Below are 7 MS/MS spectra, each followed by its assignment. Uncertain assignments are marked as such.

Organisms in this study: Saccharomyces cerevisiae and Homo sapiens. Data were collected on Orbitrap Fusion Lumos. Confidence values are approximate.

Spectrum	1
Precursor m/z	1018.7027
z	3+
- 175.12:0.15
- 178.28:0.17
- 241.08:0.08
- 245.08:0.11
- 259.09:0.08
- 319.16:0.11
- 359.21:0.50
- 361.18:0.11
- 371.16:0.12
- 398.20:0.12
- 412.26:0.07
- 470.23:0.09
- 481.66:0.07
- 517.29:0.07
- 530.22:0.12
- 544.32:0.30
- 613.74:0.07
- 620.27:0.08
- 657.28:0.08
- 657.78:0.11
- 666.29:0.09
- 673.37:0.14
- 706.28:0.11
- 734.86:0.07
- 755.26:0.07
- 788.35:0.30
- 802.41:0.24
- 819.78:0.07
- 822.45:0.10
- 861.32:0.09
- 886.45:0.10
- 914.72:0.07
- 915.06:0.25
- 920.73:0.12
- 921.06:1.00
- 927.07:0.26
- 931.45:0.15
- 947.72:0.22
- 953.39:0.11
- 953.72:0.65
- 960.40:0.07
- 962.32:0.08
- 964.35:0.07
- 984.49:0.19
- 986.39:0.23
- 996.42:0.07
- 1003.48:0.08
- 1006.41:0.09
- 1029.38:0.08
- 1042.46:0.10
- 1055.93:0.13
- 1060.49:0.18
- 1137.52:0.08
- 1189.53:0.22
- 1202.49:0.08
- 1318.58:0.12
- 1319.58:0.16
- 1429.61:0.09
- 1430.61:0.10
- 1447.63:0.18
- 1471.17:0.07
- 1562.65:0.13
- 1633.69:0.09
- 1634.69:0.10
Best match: RGRS(+79.97)T(+79.97)DEYS(+79.97)EADEEEEEEEGKPSR - high, 85% or RGRS(+79.97)T(+79.97)DEY(+79.97)SEADEEEEEEEGKPSR - very low, 10%
These differ only in where the modification sits.
Chemical formula: C111H175N34O61P3
Error: +0.4 ppm
Neutral mass: 3053.086 Da
Labelled peaks (best match): 175.12 is y1 | 359.21 is y3 | 481.66 is b7++ | 544.32 is y5 | 620.27 is b5-H3PO4 | 673.37 is y6 | 755.26 is b12-H3PO4++ | 802.41 is y7 | 819.78 is b13-H3PO4++ | 931.45 is y8 | 962.32 is b7 | 1060.49 is y9 | 1189.53 is y10 | 1318.58 is y11 | 1319.58 is y11 isotope | 1429.61 is y12-H2O | 1430.61 is y12-H2O isotope | 1447.63 is y12 | 1562.65 is y13 | 1633.69 is y14 | 1634.69 is y14 isotope

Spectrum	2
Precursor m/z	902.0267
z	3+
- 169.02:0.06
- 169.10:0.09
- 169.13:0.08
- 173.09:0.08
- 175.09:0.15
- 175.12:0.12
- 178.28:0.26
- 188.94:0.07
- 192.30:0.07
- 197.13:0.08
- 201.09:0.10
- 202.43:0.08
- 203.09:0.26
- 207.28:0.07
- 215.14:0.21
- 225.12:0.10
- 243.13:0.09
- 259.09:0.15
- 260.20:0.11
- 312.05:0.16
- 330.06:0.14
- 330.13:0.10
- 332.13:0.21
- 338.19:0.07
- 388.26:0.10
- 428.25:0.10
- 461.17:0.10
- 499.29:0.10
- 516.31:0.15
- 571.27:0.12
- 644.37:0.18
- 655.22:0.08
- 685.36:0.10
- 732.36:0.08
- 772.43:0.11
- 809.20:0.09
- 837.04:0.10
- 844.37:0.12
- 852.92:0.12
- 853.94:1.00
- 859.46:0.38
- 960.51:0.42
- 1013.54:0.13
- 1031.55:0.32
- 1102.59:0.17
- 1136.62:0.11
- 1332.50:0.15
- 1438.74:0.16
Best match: MAEESSS(+79.97)SSSSSS(+79.97)PTAATSQQQQLK - very low, 10% or MAEESS(+79.97)SSSSSSS(+79.97)PTAATSQQQQLK - very low, 10% or MAEESSSS(+79.97)SSSSS(+79.97)PTAATSQQQQLK - very low, 10% or MAEESSSSS(+79.97)SSSS(+79.97)PTAATSQQQQLK - very low, 10% or something else - low, 60%
These differ only in where the modification sits.
Neutral mass: 2703.058 Da
Labelled peaks (best match): 173.09 is int. TA | 175.09 is a2 | 201.09 is int. AE | 203.09 is b2 | 259.09 is int. EE | 260.20 is y2 | 330.13 is int. AEE | 332.13 is b3 | 388.26 is y3 | 461.17 is b4 | 499.29 is y4-NH3 | 516.31 is y4 | 644.37 is y5 | 685.36 is y13-H3PO4++ | 772.43 is y6 | 859.46 is y7 | 960.51 is y8 | 1013.54 is y9-H2O | 1031.55 is y9 | 1102.59 is y10

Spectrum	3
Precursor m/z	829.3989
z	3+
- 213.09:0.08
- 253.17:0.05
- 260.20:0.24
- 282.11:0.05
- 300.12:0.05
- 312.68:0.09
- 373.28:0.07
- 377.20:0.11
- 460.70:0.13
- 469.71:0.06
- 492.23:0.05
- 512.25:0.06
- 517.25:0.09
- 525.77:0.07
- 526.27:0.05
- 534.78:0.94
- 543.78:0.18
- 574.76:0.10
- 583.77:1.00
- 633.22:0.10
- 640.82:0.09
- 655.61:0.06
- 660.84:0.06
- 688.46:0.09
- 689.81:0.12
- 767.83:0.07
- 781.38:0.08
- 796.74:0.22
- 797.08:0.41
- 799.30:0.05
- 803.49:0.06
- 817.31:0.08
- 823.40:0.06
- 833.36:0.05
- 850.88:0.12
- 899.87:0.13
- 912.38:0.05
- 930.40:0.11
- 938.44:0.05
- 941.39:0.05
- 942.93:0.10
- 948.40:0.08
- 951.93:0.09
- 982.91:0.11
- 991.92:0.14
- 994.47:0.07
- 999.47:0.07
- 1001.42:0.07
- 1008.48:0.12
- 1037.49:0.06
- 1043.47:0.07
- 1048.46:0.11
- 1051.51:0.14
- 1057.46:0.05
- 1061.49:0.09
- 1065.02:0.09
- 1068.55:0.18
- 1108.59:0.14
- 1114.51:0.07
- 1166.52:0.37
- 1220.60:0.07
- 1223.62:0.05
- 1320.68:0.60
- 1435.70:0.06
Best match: IRERS(+79.97)ESLDPDSSMDTTLILK - high, 90% or IRERSES(+79.97)LDPDSSMDTTLILK - very low, 10%
These differ only in where the modification sits.
Chemical formula: C100H173N28O41PS
Error: -0.9 ppm
Neutral mass: 2485.175 Da
Labelled peaks (best match): 213.09 is int. DP | 253.17 is b2-NH3 | 260.20 is y2 | 282.11 is int. PDS-H2O | 300.12 is int. PDS | 312.68 is b5-H3PO4++ | 373.28 is y3 | 377.20 is b6-H3PO4++ | 460.70 is b7-H2O++ | 469.71 is b7++ | 517.25 is b8-H2O++ | 534.78 is b9-H3PO4++ | 574.76 is b9-H2O++ | 583.77 is b9++ | 633.22 is int. PDSSMD | 640.82 is b11-H3PO4++ | 660.84 is y12++ | 688.46 is y6 | 689.81 is b11++ | 767.83 is b13-H2O++ | 796.74 is parent-H3PO4+++ | 797.08 is parent-H3PO4+++ isotope | 803.49 is y7 | 823.40 is parent-H2O+++ | 850.88 is b15-H3PO4++ | 899.87 is b15++ | 941.39 is b16-H2O++ | 951.93 is b17-H3PO4++ | 991.92 is b17-H2O++ | 1008.48 is b18-H3PO4++ | 1048.46 is b18-H2O++ | 1057.46 is b18++ | 1065.02 is b19-H3PO4++ | 1068.55 is b9-H3PO4 | 1108.59 is y10 | 1166.52 is b9 | 1223.62 is y11 | 1320.68 is y12 | 1435.70 is y13

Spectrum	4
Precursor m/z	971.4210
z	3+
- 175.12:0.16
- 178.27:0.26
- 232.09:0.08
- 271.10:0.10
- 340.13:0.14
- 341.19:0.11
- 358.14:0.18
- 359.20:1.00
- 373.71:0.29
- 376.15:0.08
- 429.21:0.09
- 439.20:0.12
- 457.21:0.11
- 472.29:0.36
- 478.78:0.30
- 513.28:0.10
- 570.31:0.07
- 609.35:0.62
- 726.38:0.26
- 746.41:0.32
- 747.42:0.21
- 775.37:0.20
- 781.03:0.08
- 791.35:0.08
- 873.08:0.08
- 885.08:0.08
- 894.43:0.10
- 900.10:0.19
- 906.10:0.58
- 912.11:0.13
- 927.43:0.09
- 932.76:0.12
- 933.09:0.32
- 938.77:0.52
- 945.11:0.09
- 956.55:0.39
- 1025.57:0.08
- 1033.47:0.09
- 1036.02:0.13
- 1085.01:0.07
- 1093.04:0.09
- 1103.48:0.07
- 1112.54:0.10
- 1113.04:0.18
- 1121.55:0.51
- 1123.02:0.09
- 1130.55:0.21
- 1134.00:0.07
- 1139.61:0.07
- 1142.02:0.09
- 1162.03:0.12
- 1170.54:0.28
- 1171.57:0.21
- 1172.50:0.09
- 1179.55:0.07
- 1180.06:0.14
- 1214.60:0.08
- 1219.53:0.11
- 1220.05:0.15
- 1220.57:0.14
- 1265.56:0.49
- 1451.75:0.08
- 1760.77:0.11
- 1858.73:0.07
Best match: SGSGSVGNGSSRYS(+79.97)PSQNS(+79.97)PIHHIPSR - high, 85% or SGSGSVGNGSS(+79.97)RYSPSQNS(+79.97)PIHHIPSR - very low, 5% or SGSGSVGNGS(+79.97)SRYSPSQNS(+79.97)PIHHIPSR - very low, 5%
These differ only in where the modification sits.
Chemical formula: C113H180N40O47P2
Error: +0.4 ppm
Neutral mass: 2911.241 Da
Labelled peaks (best match): 175.12 is y1 | 232.09 is b3 | 271.10 is b4-H2O | 341.19 is y3-H2O | 358.14 is b5-H2O | 359.20 is y3 | 373.71 is y6++ | 376.15 is b5 | 457.21 is b6-H2O | 472.29 is y4 | 478.78 is y8++ | 513.28 is y9-H3PO4++ | 570.31 is y10-H3PO4++ | 609.35 is y5 | 726.38 is y13-H3PO4++ | 746.41 is y6 | 747.42 is y6 isotope | 775.37 is y13++ | 938.77 is parent-H3PO4+++ | 956.55 is y8 | 1025.57 is y9-H3PO4 | 1033.47 is b12 | 1085.01 is y19-H3PO4++ | 1103.48 is b22-H3PO4++ | 1134.00 is y19++ | 1139.61 is y10-H3PO4 | 1142.02 is y20-H3PO4++ | 1170.54 is y21-H3PO4++ | 1219.53 is y21++ | 1220.05 is y21++ isotope | 1220.57 is y10-NH3 | 1265.56 is b14-H3PO4 | 1451.75 is y13-H3PO4 | 1858.73 is b19-H3PO4

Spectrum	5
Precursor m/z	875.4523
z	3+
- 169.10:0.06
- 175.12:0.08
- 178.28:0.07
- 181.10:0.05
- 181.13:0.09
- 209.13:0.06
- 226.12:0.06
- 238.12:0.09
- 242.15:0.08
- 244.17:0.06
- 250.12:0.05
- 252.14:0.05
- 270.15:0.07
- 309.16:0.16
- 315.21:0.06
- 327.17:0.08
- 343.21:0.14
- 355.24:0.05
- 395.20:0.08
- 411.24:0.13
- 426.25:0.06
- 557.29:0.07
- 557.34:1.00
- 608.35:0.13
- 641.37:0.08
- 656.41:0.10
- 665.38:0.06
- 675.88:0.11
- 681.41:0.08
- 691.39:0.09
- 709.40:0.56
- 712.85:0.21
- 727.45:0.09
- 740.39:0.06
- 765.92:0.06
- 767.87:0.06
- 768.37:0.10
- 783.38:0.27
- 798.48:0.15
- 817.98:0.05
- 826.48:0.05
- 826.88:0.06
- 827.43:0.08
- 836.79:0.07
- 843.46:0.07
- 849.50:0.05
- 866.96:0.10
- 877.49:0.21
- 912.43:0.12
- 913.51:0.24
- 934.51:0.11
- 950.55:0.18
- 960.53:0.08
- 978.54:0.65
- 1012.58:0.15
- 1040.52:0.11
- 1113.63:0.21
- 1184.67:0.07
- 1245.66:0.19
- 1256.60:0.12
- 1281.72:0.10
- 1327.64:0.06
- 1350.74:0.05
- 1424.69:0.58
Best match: RSVPPATPATPTS(+79.97)PATVDAAVPGAGKK - high, 95%
Chemical formula: C111H187N32O39P
Error: -0.8 ppm
Neutral mass: 2623.335 Da
Labelled peaks: 169.10 is int. PA | 226.12 is int. PGA | 242.15 is int. AAV | 252.14 is int. PAT-H2O | 270.15 is int. PAT | 315.21 is a3 | 343.21 is b3 | 411.24 is int. PGAGK | 557.34 is y6 | 608.35 is b6 | 641.37 is y14++ | 656.41 is y7 | 675.88 is y15-H3PO4++ | 681.41 is a7 | 691.39 is b7-H2O | 709.40 is b7 | 727.45 is y8 | 798.48 is y9 | 849.50 is a9 | 877.49 is b9 | 913.51 is y10 | 950.55 is a10 | 960.53 is b10-H2O | 978.54 is b10 | 1012.58 is y11 | 1113.63 is y12 | 1184.67 is y13 | 1245.66 is b13-H3PO4 | 1281.72 is y14 | 1350.74 is y15-H3PO4

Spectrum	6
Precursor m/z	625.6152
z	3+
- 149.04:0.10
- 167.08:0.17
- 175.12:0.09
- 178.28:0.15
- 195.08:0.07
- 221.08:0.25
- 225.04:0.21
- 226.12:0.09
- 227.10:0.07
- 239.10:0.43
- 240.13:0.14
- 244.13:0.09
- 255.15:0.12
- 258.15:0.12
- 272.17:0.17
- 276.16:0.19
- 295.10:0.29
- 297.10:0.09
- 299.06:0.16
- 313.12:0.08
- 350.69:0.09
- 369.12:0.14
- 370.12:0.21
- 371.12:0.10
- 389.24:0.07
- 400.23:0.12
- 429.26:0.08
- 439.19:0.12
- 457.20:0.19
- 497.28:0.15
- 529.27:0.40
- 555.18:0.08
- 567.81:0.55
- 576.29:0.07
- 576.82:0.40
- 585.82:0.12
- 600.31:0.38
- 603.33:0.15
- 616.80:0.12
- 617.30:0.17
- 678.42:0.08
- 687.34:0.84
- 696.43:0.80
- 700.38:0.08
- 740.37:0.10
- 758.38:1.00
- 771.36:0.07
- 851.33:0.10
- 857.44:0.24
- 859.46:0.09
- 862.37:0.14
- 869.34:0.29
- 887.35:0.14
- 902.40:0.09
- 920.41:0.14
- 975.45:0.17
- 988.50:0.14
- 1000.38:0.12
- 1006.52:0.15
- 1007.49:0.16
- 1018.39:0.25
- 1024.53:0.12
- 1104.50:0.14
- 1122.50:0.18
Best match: NKTS(+79.97)TTSSMVASAEQPR - very low, 35% or NKTST(+79.97)TSSMVASAEQPR - very low, 20% or NKT(+79.97)STTSSMVASAEQPR - very low, 15% or NKTSTT(+79.97)SSMVASAEQPR - very low, 15%
These differ only in where the modification sits.
Neutral mass: 1873.824 Da
Labelled peaks (best match): 175.12 is y1 | 226.12 is b2-NH3 | 240.13 is int. VAS-H2O | 255.15 is y2-NH3 | 258.15 is int. VAS | 272.17 is y2 | 400.23 is y3 | 529.27 is y4 | 600.31 is y5 | 687.34 is y6 | 740.37 is y7-H2O | 758.38 is y7 | 857.44 is y8 | 869.34 is b8-H2O | 887.35 is b8 | 920.41 is b9-H3PO4 | 1000.38 is b9-H2O | 1018.39 is b9

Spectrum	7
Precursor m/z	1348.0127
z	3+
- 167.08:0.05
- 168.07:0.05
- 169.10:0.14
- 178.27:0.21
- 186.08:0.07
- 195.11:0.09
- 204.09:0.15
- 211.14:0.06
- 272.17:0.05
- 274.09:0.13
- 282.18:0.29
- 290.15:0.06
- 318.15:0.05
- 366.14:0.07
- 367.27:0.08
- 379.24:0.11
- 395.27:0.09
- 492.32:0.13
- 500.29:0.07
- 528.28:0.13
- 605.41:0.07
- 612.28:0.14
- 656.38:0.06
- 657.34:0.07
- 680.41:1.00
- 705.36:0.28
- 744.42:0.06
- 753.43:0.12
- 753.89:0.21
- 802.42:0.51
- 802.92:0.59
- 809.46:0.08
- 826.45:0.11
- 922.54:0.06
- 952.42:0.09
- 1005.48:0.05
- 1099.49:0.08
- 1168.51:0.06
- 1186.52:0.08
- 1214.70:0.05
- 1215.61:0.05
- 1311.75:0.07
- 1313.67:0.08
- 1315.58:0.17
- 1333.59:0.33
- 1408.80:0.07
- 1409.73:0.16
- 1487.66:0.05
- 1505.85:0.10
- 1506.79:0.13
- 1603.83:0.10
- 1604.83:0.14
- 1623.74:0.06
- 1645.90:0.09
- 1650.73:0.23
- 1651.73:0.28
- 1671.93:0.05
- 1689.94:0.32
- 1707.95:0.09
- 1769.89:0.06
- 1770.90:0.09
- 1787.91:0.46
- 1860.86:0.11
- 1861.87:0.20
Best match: no confident match
Neutral mass: 4041.016 Da